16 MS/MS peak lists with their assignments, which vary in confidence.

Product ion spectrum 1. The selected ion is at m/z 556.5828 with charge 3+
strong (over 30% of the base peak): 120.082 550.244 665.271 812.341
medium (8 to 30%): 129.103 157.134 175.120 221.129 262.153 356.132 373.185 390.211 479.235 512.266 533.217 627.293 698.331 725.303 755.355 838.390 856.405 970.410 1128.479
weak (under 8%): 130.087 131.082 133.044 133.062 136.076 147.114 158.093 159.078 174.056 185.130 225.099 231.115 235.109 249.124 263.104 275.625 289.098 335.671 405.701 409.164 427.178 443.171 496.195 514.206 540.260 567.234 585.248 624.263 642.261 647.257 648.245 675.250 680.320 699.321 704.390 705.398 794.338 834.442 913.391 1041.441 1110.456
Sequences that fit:
* LAW(+31.99)HSAGTFDC(+57.02)QSR	0.85
* another sequence or form	0.15
Formula: C70H102N22O24S | Error: +6.4 ppm | Protein match: L-ascorbate peroxidase 1, cytosolic (APX1, Q05431) | Precursor neutral mass: 1666.727 Da
Peak labels: imm F (120.08), int SA-28 (131.08), imm C(cam) (133.04), a_2 (157.13), y_1-17 (158.09), int SA (159.08), y_1 (175.12), b_2 (185.13), int TF-28 (221.13), int HS (225.10), int TF-18 (231.12), int FD-28 (235.11), int TF (249.12), y_2 (262.15), int FD (263.10), y_4^2+ (275.63), int C(+57.02)Q (289.10), y_3-17 (373.19), y_3 (390.21), int AW(+31.99)H (427.18), int W(+31.99)HS (443.17), a_4 (512.27), int AW(+31.99)HS (514.21), y_4-17 (533.22), b_4 (540.26), y_4 (550.24), y_11-18^2+ (624.26), b_5 (627.29), y_5-18 (647.26), y_5-17 (648.25), y_5 (665.27), b_6-18 (680.32), b_6 (698.33), b_7 (755.36), y_6-18 (794.34), y_6 (812.34), b_8-18 (838.39), b_8 (856.41), y_7 (913.39), y_8 (970.41), y_9 (1041.44), y_10 (1128.48)

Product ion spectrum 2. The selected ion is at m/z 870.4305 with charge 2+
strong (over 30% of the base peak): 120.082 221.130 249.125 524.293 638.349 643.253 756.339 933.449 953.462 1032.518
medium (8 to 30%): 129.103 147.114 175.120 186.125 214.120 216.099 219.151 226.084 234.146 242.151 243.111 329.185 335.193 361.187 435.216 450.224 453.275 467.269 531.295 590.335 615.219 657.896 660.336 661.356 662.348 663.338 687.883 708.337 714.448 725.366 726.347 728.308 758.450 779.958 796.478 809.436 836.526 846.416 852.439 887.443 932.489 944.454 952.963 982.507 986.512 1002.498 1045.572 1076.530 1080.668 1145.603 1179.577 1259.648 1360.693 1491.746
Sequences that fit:
* TFMTNLVSWEAVS(+27.99)AR	0.90
Formula: C77H118N20O24S | Error: +6.7 ppm | Protein match: Superoxide dismutase [Fe] 1, chloroplastic (FSD1, P21276) | Precursor neutral mass: 1738.846 Da
Peak labels: imm F (120.08), y_1 (175.12), a_2 (221.13), b_2 (249.13), int TNL (329.19), y_3 (361.19), y_5 (531.30), y_6 (660.34), b_6 (708.34), y_7 (846.42), y_8 (933.45), y_9 (1032.52), y_10 (1145.60), y_11 (1259.65), y_12 (1360.69), y_13 (1491.75)

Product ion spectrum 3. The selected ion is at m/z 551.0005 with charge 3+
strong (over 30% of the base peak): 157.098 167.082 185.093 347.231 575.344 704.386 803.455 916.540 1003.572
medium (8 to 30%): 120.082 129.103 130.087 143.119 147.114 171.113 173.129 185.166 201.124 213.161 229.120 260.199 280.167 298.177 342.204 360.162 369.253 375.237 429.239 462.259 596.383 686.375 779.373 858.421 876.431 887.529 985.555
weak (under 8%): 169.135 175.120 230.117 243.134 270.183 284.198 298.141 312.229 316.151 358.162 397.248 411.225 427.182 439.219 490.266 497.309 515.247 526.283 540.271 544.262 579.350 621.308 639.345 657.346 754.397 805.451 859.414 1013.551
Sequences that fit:
* VLVVANPAN(+0.98)TNALILK	0.50
* VLVVANPANTN(+0.98)ALILK	0.30
* another sequence or form	0.20
The peaks do not settle the modification site.
Precursor neutral mass: 1649.980 Da
Peak labels (best match): y_1-18 (129.10), y_1-17 (130.09), y_1 (147.11), a_2 (185.17), b_2 (213.16), y_2 (260.20), b_3 (312.23), b_6-17 (579.35), b_6 (596.38), y_8 (887.53)

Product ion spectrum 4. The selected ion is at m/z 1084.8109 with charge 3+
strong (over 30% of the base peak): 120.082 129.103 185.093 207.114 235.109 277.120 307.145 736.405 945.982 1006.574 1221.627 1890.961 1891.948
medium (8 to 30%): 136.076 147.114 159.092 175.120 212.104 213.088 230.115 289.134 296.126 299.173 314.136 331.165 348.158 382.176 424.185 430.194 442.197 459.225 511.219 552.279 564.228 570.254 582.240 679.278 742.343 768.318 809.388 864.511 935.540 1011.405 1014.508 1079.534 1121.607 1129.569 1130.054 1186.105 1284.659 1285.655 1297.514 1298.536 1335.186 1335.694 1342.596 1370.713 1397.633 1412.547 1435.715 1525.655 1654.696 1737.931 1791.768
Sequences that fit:
* DPTQQTAIDNFMVHELDGTQNEWGW(+31.99)C(+57.02)K	0.85
* another sequence or form	0.15
Formula: C139H202N38O49S2 | Error: +5.7 ppm | Precursor neutral mass: 3251.411 Da
Peak labels: imm F (120.08), y_1-18 (129.10), y_1 (147.11), imm W (159.09), a_2 (185.09), b_2 (213.09), y_2-18 (289.13), b_3-18 (296.13), y_2 (307.15), b_3 (314.14), b_4-18 (424.19), b_4 (442.20), int TQQT (459.23), y_4-18 (564.23), b_5 (570.25), y_4 (582.24), b_7 (742.34), y_5 (768.32), y_7 (1011.41), y_11 (1412.55), y_12 (1525.66), y_13 (1654.70), y_14 (1791.77)

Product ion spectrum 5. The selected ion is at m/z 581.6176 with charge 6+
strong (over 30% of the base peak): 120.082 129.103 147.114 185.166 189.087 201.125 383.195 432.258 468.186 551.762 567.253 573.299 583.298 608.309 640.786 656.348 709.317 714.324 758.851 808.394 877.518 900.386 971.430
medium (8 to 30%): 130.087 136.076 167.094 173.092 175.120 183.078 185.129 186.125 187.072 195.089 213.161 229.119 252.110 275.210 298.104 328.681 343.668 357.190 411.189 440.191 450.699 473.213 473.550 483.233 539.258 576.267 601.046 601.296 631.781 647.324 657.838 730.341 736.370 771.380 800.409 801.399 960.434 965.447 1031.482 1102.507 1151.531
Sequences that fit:
* SENHVFADAIGHHIQNVVVHEGEH(+57.02)DSHGSIR	0.90
Formula: C148H222N50O49 | Error: +5.8 ppm | Protein match: AT4G23670 protein (At4g23670, Q9SUR0) | Precursor neutral mass: 3483.662 Da
Peak labels: imm F (120.08), int GH-28 (167.09), y_1 (175.12), int AI (185.13), int AD (187.07), a_2 (189.09), int GH (195.09), int SI (201.13), int NH (252.11), y_6^2+ (328.68), y_4 (432.26), a_4 (440.19), b_8^2+ (450.70), b_4 (468.19), y_12^3+ (473.21), y_12^3+ 13C (473.55), y_8^2+ (483.23), y_14^3+ (539.26), b_5 (567.25), y_10^2+ (576.27), y_11-18^2+ (631.78), y_11^2+ (640.79), y_6 (656.35), y_12^2+ (709.32), b_6 (714.32), y_19^3+ (736.37), y_13^2+ (758.85), y_7 (771.38), y_14^2+ (808.39), b_8 (900.39), y_8 (965.45), b_9 (971.43), y_10 (1151.53)

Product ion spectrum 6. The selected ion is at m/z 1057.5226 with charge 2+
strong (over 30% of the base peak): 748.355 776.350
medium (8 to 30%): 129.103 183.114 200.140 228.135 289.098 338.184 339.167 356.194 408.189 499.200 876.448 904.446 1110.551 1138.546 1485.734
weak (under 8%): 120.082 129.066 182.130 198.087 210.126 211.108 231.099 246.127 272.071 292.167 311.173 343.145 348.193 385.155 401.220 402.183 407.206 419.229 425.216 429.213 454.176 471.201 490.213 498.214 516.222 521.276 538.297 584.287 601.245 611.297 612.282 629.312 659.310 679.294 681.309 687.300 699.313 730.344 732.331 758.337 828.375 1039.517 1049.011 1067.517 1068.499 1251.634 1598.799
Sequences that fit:
* QVQC(+57.02)ISFIAYKPPS(+27.99)FTEA	0.65
* QVQC(+57.02)ISFIAYKPPSFT(+27.99)EA	0.20
* another sequence or form	0.15
The peaks do not settle the modification site.
Precursor neutral mass: 2113.031 Da
Peak labels (best match): imm F (120.08), a_2 (200.14), b_2-18 (210.13), b_2-17 (211.11), b_2 (228.14), int TE (231.10), int QC(+57.02) (289.10), int YK (292.17), b_3-18 (338.18), b_3-17 (339.17), int ISF (348.19), b_3 (356.19), int QC(+57.02)I (402.18), int SFIA (419.23), b_4-18 (498.21), b_4-17 (499.20), b_4 (516.22), b_5-18 (611.30), b_5-17 (612.28), b_5 (629.31), y_6 (679.29), int PPS(+27.99)FTE (687.30), b_6-17 (699.31), y_7-18 (758.34), y_7 (776.35), y_8 (904.45), p-17^2+ (1049.01), y_9 (1067.52), y_10 (1138.55), y_11 (1251.63), y_13 (1485.73), y_14 (1598.80)

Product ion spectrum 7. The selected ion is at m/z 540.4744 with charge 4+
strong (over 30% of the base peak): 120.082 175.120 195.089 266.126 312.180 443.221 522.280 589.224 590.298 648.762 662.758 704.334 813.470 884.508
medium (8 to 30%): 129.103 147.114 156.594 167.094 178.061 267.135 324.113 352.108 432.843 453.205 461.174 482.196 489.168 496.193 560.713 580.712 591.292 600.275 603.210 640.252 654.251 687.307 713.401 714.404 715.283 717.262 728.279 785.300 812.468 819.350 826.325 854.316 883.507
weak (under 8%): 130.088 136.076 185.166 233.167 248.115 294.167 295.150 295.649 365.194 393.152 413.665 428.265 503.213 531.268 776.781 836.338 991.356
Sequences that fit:
* C(+39.99)AHHNNHHEGFMNFMHR	0.70
* another sequence or form	0.30
Precursor neutral mass: 2157.868 Da
Peak labels: imm F (120.08), y_2^2+ (156.59), y_1 (175.12), y_2-18 (294.17), y_2-17 (295.15), y_4^2+ (295.65), y_2 (312.18), a_3 (324.11), b_3 (352.11), b_10^3+ (393.15), y_3 (443.22), a_4 (461.17), b_4 (489.17), b_8^2+ (496.19), int HHNN (503.21), b_9^2+ (560.71), b_10-17^2+ (580.71), b_10^2+ (589.22), b_5 (603.21), b_11-17^2+ (654.25), b_11^2+ (662.76), y_5-17 (687.31), y_5 (704.33), b_6 (717.26), b_12^2+ (728.28), b_13-17^2+ (776.78), b_13^2+ (785.30), a_7 (826.33), b_7 (854.32)

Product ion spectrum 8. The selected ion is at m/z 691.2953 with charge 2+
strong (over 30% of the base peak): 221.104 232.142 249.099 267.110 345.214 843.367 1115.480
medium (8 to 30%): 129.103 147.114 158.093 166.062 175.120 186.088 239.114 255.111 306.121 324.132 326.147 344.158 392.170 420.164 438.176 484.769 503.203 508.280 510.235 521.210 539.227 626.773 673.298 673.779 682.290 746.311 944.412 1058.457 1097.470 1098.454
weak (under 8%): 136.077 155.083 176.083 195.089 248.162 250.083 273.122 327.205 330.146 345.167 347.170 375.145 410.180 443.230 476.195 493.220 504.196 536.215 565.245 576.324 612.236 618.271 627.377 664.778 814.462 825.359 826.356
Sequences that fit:
* EHGNTP(+15.99)GYYDGR	0.60
* another sequence or form	0.40
Precursor neutral mass: 1380.576 Da
Peak labels: imm Y (136.08), y_1-17 (158.09), y_1 (175.12), int HG (195.09), y_2 (232.14), a_2 (239.11), b_2-18 (249.10), int GNT-18 (255.11), b_2 (267.11), int GNT (273.12), b_3-18 (306.12), b_3 (324.13), y_3-17 (330.15), y_3 (347.17), a_4 (410.18), b_4-18 (420.16), b_4 (438.18), y_4 (510.24), b_5-18 (521.21), b_5 (539.23), int P(+15.99)GYYD (612.24), y_11^2+ (626.77), y_5 (673.30), p-18^2+ (682.29), y_7-18 (825.36), y_7-18 13C (826.36), y_7 (843.37), y_8 (944.41), y_9 (1058.46), y_10-18 (1097.47), y_10-17 (1098.45), y_10 (1115.48)

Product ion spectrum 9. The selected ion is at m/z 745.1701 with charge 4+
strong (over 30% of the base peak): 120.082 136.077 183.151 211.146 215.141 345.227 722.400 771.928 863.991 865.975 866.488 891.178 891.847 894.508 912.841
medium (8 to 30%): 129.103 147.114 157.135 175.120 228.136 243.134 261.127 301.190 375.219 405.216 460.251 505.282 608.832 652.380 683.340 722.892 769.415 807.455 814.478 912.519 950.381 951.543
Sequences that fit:
* LEPTRPSIPIM(+15.99)LAVGAVHQHLIQN(+0.98)GLR	0.90
Formula: C132H221N39O37S | Error: +6.1 ppm | Precursor neutral mass: 2976.651 Da
Peak labels: y_1 (175.12), a_2 (215.14), int AVG (228.14), b_2 (243.13), y_3 (345.23), y_4 (460.25), y_10^2+ (608.83), int PTRPSI (652.38), y_13^2+ (722.40), y_14^2+ (771.93), y_15^2+ (807.46), y_7 (814.48), y_16^2+ (863.99), b_8 (894.51), y_25^3+ (912.52), y_8 (951.54)

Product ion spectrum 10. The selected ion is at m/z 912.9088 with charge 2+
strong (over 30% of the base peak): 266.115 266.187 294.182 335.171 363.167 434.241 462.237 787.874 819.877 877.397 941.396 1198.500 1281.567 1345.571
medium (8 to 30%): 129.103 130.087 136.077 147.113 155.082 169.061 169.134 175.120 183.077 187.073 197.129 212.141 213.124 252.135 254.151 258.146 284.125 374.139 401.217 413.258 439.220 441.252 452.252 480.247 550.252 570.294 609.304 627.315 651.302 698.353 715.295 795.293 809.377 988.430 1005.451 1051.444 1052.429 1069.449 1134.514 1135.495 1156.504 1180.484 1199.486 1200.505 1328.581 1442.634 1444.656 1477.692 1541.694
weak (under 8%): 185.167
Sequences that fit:
* EGPPVFEQPEM(+15.99)T(+27.99)YEK	0.90
Formula: C81H117N17O29S | Error: +5.8 ppm | Precursor neutral mass: 1823.803 Da
Peak labels: y_1-18 (129.10), y_1-17 (130.09), imm Y (136.08), y_1 (147.11), int GP (155.08), b_2-18 (169.06), int PV-28 (169.13), b_2 (187.07), int PV (197.13), int GPP (252.14), y_2-18 (258.15), b_3-18 (266.12), b_3 (284.13), int PPV (294.18), b_4-18 (363.17), int PEM(+15.99) (374.14), y_3 (439.22), int PPVF (441.25), a_5 (452.25), b_5-18 (462.24), b_5 (480.25), y_4-18 (550.25), int PPVFE (570.29), b_6-18 (609.30), b_6 (627.32), y_5-64 (651.30), int PPVFEQ (698.35), y_5 (715.30), y_13-64^2+ (787.87), int PEM(+15.99)T(+27.99)YE (795.29), y_13^2+ (819.88), y_7-64 (877.40), y_7 (941.40), y_8-64 (1005.45), y_8-18 (1051.44), y_8-17 (1052.43), y_8 (1069.45), y_9-18 (1180.48), y_9 (1198.50), y_10-64 (1281.57), y_10 (1345.57), y_11 (1444.66), y_12-64 (1477.69), y_12 (1541.69)

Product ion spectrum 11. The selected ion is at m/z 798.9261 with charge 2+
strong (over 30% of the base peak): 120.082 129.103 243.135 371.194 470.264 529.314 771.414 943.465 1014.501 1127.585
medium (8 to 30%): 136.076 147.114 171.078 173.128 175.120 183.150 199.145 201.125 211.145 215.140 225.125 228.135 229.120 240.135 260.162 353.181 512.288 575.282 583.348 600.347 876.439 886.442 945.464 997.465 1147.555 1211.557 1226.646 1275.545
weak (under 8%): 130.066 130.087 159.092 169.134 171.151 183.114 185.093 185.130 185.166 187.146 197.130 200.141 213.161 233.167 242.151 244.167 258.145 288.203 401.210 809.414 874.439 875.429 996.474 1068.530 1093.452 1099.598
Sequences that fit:
* (+27.99)-TIQVLAGDGNAPGSIR	0.80
* T(+27.99)IQVLAGDGNAPGSIR	0.10
The peaks do not settle the modification site.
Precursor neutral mass: 1595.838 Da
Peak labels (best match): int SI-28 (173.13), y_1 (175.12), int SI-18 (183.11), int LA (185.13), int VL-28 (185.17), int QV-28 (200.14), int SI (201.13), int VL (213.16), a_2 (215.14), b_2-18 (225.13), int QV (228.14), int GSI-18 (240.14), int IQ (242.15), b_2 (243.14), int GSI (258.15), y_2 (288.20), b_3-18 (353.18), b_3 (371.19), b_4 (470.26), y_5-17 (512.29), y_5 (529.31), b_5 (583.35), y_6 (600.35), y_8 (771.41), b_8-17 (809.41), y_9 (886.44), y_10 (943.47), y_11-17 (997.47), y_11 (1014.50), b_11 (1068.53), y_12 (1127.59), y_13 (1226.65)

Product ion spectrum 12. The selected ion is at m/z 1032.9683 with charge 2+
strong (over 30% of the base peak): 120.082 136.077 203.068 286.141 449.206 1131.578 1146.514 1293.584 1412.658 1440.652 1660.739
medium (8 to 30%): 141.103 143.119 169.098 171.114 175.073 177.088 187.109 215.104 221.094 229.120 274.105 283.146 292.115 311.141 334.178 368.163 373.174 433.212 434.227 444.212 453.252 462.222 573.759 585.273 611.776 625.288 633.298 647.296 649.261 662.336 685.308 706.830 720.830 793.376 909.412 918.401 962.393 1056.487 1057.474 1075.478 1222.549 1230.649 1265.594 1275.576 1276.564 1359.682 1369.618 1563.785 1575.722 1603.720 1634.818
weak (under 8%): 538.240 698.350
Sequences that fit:
* APTN(+0.98)DRFDDLFFYGIDSA	0.90
Formula: C94H129N21O32 | Error: +5.2 ppm | Precursor neutral mass: 2063.922 Da
Peak labels: imm F (120.08), imm Y (136.08), a_2 (141.10), int GI-28 (143.12), b_2 (169.10), int GI (171.11), int DS-28 (175.07), y_2 (177.09), int DS (203.07), int YG (221.09), int DL (229.12), y_3-18 (274.11), int FY-28 (283.15), int GID (286.14), y_3 (292.12), int FY (311.14), int YGI (334.18), int FYG (368.16), int GIDS (373.17), y_5-18 (444.21), int YGID (449.21), y_5 (462.22), b_10^2+ (573.76), y_6 (625.29), b_11^2+ (647.30), b_12^2+ (720.83), b_8 (918.40), b_10 (1146.51), a_11 (1265.59), b_11-18 (1275.58), b_11-17 (1276.56), b_11 (1293.58), a_12 (1412.66), b_12 (1440.65), a_13 (1575.72), b_13 (1603.72), b_14 (1660.74)

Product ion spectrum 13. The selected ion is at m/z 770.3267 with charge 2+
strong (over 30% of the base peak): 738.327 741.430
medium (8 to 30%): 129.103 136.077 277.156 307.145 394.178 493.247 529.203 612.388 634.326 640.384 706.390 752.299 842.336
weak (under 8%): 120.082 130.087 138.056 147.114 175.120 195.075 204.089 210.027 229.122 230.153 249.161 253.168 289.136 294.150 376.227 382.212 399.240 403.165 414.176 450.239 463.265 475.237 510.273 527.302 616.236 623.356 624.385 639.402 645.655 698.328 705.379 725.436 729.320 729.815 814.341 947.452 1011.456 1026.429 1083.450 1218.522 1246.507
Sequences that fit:
* (+27.99)-RNDDSPEPSGYM(+15.99)K	0.70
* another sequence or form	0.30
Precursor neutral mass: 1538.639 Da
Peak labels: y_1-18 (129.10), y_1-17 (130.09), imm Y (136.08), y_1 (147.11), y_2-64 (230.15), y_2 (294.15), b_3 (414.18), y_4-64 (450.24), b_4 (529.20), b_5 (616.24), y_6-64 (634.33), y_6 (698.33), p-64^2+ (738.33), a_7 (814.34), b_7 (842.34), y_9-64 (947.45), y_9 (1011.46), b_9 (1026.43), b_10 (1083.45), b_11 (1246.51)

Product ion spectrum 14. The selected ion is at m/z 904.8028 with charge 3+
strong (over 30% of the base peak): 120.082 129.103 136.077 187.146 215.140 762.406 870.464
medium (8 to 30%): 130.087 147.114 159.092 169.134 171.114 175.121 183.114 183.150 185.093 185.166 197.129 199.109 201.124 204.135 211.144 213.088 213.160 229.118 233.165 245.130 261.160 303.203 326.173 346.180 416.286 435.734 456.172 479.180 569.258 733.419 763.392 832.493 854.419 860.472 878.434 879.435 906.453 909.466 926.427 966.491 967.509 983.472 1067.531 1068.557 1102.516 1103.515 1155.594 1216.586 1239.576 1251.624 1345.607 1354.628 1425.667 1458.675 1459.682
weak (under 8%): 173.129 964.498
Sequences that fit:
* TPFVDYLKPIIADGDTGFGGTT(+27.99)ATVK	0.10
* TPFVDYLKPIIADGDTGFGGT(+27.99)TATVK	0.10
* TPFVDYLKPIIADGDTGFGGTTAT(+27.99)VK	0.10
* another sequence or form	0.70
The peaks do not settle the modification site.
Precursor neutral mass: 2711.387 Da
Peak labels (best match): imm F (120.08), y_1-18 (129.10), y_1-17 (130.09), imm Y (136.08), y_1 (147.11), a_2 (171.11), b_2 (199.11), y_4-17^2+ (201.12), b_3 (346.18), y_8 (762.41), y_9 (909.47), b_8 (964.50), y_10 (966.49), y_11 (1067.53), y_21-17^2+ (1068.56), y_13 (1239.58), y_14 (1354.63), y_15 (1425.67)

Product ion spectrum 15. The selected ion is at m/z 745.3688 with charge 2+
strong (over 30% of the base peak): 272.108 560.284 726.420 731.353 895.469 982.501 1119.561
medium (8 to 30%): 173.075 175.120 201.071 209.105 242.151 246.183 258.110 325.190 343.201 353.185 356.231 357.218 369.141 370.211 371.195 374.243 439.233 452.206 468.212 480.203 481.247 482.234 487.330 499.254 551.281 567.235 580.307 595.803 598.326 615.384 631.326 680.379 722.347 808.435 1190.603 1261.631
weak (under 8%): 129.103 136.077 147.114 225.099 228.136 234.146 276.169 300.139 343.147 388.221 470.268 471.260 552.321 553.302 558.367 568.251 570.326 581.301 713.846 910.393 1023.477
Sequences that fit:
* MVS(-18.01)AHSSQQIYTR	0.85
* another sequence or form	0.15
Formula: C63H100N20O20S | Error: +5.8 ppm | Precursor neutral mass: 1488.723 Da
Peak labels: imm Y (136.08), y_1 (175.12), y_2 (276.17), b_3 (300.14), int QQI (370.21), y_3 (439.23), y_9-18^2+ (551.28), y_4 (552.32), y_9^2+ (560.28), y_10^2+ (595.80), y_5 (680.38), y_6 (808.44), y_7 (895.47), y_8 (982.50), y_9 (1119.56), y_10 (1190.60)

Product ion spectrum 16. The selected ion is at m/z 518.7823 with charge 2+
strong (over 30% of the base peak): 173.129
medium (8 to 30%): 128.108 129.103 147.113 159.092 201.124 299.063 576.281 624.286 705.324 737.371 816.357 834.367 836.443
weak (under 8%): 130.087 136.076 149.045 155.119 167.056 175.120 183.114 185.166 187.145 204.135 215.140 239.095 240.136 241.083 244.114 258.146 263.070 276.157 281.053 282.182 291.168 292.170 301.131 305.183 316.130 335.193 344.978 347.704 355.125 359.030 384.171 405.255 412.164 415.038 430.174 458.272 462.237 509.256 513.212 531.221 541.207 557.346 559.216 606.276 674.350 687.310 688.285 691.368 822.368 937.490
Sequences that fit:
* VTVIS(+27.99)SSSTK	0.65
* VTVISSSST(+27.99)K	0.10
* VTVISS(+27.99)SSTK	0.05
* VTVISSS(+27.99)STK	0.05
The peaks do not settle the modification site.
Protein match: Probable cinnamyl alcohol dehydrogenase 9 (CAD9, P42734) | Precursor neutral mass: 1035.550 Da
Peak labels (best match): y_1-18 (129.10), y_1-17 (130.09), y_1 (147.11), a_2 (173.13), b_2-18 (183.11), b_2 (201.12), b_3-18 (282.18), y_3 (335.19), y_5 (509.26), y_6-18 (606.28), y_6 (624.29), y_7 (737.37), y_8 (836.44), y_9 (937.49)

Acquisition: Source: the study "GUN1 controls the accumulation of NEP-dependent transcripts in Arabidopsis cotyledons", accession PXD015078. The sample derives from Arabidopsis thaliana. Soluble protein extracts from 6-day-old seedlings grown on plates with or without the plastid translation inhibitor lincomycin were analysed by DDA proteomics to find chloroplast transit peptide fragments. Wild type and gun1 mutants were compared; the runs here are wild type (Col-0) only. The proteins underwent trypsin digestion. Instrument = Q Exactive.